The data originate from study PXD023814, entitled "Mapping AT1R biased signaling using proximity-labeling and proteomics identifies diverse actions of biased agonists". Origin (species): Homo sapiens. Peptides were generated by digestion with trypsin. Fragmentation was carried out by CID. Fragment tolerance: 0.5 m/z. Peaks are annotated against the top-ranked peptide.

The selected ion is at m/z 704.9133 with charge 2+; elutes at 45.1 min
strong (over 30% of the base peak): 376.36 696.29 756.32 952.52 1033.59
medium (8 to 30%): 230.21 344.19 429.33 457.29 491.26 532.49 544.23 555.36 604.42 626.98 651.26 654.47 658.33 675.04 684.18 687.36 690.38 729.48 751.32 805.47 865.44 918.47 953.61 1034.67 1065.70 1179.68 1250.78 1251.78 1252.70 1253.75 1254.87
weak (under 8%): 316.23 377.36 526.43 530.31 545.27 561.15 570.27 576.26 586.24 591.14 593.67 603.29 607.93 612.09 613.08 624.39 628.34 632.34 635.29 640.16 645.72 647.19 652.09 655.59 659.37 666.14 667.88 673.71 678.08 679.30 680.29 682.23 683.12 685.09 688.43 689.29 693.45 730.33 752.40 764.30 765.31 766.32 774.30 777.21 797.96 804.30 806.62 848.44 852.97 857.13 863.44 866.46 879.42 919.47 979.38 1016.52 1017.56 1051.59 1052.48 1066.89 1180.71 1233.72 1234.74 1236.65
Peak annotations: a1 at 316.23, b1 at 344.19, y1 or y4++ at 376.36, a2 at 429.33, b2 at 457.29, y2 at 491.26, b3 at 544.23, b3 iso1 at 545.27, y3 at 604.42, b4 at 658.33, b4 iso1 at 659.37, p-H2O++ at 696.29, y4 at 751.32, y4 iso1 at 752.40, b5 at 805.47, b5 iso1 at 806.62, y5-NH3 at 848.44, y5 at 865.44, y5 iso1 at 866.46, b6 at 918.47, b6 iso1 at 919.47, y6 at 952.52, y6 iso1 at 953.61, b7-NH3 at 1016.52, b7-NH3 iso1 at 1017.56, b7 at 1033.59, b7 iso1 at 1034.67, y7 at 1065.70, y7 iso1 at 1066.89
Proposed peptide: (+229.16)-NLSNFLDK(+229.16)
Posterior probability: 99%
Alternatives: -
Modified residues: a TMT 6/10/11-plex tag on the N-terminus and a TMT 6/10/11-plex tag on K8
Calculated monoisotopic mass: 1407.8128 Da
Explained intensity: 52%
Cleavages seen: 7 of 7
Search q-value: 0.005
Residues the ladder does not order: none